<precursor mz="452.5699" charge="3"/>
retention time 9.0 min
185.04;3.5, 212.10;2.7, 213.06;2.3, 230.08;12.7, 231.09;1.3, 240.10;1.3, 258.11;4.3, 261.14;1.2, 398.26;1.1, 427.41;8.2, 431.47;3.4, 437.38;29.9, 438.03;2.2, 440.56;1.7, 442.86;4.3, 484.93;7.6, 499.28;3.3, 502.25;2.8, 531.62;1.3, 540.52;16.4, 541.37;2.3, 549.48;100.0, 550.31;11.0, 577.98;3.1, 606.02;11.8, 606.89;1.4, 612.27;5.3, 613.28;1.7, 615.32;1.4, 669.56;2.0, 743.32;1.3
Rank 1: (+57.02)-NKSDLKVDSGVH
ID confidence: 35%
Lower-ranked matches: nothing close
Assigned peaks: 427.41 = y8++ | 502.25 = b4+

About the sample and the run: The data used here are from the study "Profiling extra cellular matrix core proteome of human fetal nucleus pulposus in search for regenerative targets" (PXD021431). The sample is from Homo sapiens. Proteins were digested with trypsin. Fragment spectra were generated by CID and measured on LTQ Orbitrap Velos. The fragment scans are low resolution (about ±0.5 m/z).